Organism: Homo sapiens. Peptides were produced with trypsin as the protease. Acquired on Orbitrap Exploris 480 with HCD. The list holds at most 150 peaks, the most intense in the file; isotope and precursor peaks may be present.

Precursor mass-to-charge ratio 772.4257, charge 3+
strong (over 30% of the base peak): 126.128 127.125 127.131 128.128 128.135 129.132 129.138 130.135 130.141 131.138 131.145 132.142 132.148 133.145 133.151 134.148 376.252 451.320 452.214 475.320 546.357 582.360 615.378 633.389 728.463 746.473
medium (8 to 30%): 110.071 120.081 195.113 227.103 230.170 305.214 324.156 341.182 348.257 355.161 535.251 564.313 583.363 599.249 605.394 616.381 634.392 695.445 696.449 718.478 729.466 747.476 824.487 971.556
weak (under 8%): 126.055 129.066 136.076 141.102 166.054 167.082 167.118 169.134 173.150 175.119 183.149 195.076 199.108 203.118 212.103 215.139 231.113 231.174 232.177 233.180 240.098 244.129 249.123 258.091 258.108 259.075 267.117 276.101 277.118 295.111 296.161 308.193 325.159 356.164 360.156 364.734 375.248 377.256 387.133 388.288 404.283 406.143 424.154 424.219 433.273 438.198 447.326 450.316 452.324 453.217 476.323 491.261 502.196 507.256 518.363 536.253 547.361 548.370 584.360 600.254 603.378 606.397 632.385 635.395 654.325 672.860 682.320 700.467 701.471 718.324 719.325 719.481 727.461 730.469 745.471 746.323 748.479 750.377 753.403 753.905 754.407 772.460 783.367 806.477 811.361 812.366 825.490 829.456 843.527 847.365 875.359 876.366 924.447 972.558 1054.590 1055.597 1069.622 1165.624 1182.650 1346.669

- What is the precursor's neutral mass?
  A neutral mass of 2314.255 Da follows from (m/z − 1.00728) × 3.

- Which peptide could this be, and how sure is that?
  #1 (tmtpro)-AVASLPPEQM(ox)FELMK(tmtpro)	99%

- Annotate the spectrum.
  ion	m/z
b4	633.389
b5	746.473
y1	451.320
tag reporter	126.128
tag reporter	128.128
tag reporter	130.135
tag reporter	130.141
tag reporter	128.135
tag reporter	133.145
tag reporter	129.132
tag reporter	127.131
tag reporter	133.151
tag reporter	127.125
tag reporter	134.148
tag reporter	132.148
tag reporter	132.142
tag reporter	131.138
y2	582.360
b3	546.357
b4-H2O	615.378
b5-H2O	728.463
tag reporter	129.138
tag reporter	131.145
b1	376.252
b2	475.320
int(PPEQ)	452.214
y3	695.445
b4 isotope	634.392
b5 isotope	747.476
a5	718.478
immonium F	120.081
int(PPE)	324.156
cleaved tag	305.214
y4	824.487
b5-H2O isotope	729.466
b4-H2O isotope	616.381
int(PEQ)	355.161
int(PPEQM(ox))	599.249
a1	348.257
y2 isotope	583.363
a4	605.394
y5	971.556
int(PP)	195.113
int(PE)	227.103
y3 isotope	696.449
y1 isotope	452.324
b3 isotope	547.361
int(FE)	277.118
int(PPEQ) isotope	453.217
a5 isotope	719.481
b2 isotope	476.323
y5 isotope	972.558
a2	447.326
int(QM(ox))	276.101
int(PE-CO)	199.108
y4 isotope	825.490
int(M(ox)F-CO)	267.117
int(M(ox)FE)	424.154
y6-CH4SO	1054.590
int(EQ-H2O)	240.098
int(PEQM(ox))	502.196
int(M(ox)F)	295.111
y4-H2O	806.477
b4 2nd isotope	635.395
int(M(ox)FE-H2O)	406.143
int(PPEQM(ox)) isotope	600.254
int(FE-CO)	249.123
a3	518.363
int(PPEQM(ox)F)	746.323
int(PPE) isotope	325.159
b1 isotope	377.256
y6-CH4SO isotope	1055.597
int(PP-CO)	167.118
a4 isotope	606.397
int(PEQ) isotope	356.164
b6	843.527
b8	1069.622
y7-CH4SO	1182.650
int(EQ)	258.108
b5 2nd isotope	748.479
b5-H2O 2nd isotope	730.469